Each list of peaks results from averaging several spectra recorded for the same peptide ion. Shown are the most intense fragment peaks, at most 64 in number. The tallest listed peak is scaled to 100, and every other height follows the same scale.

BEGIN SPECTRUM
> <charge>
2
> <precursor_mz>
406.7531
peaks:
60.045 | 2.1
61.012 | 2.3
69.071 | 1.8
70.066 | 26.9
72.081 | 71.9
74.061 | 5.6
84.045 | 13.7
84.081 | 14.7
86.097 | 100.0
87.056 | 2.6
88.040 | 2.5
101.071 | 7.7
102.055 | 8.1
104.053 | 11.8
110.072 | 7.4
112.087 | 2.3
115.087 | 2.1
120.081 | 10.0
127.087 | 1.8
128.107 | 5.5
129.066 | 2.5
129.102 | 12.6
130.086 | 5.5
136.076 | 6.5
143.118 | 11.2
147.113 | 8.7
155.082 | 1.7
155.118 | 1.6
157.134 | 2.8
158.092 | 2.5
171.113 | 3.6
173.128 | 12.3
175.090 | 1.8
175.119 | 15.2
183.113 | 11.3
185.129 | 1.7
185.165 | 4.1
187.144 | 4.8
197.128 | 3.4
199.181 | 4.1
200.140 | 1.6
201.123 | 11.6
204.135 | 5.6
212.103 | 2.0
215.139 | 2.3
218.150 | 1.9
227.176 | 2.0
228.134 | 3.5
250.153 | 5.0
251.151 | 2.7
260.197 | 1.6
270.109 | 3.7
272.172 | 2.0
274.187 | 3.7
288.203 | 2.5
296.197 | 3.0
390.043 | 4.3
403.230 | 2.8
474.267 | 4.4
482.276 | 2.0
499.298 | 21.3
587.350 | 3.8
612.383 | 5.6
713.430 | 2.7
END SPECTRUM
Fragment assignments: 175.119 = y1, 288.203 = y2, 499.298 = y4, 250.153 = y4^2, 612.383 = y5, 713.430 = y6, 201.123 = b2, 158.092 = y1-NH3, 482.276 = y4-NH3, 183.113 = b2-H2O, 296.197 = b3-H2O, 173.128 = a2, 187.144 = int(TL-CO), 197.128 = int(TL-H2O), 200.140 = int(NI-CO), 212.103 = int(PN), 215.139 = int(TL), 228.134 = int(NI), 70.066 = imm. P, 72.081 = imm. V, 74.061 = imm. T, 86.097 = imm. L/I, 87.056 = imm. N, 112.087 = imm. R-NH3
Best hit: VTLPNIR, 99%
Modified residues: none | Calculated monoisotopic mass: 811.4916 Da | Organism: Escherichia coli

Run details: Sample species: Escherichia coli. How were the ions fragmented? By HCD.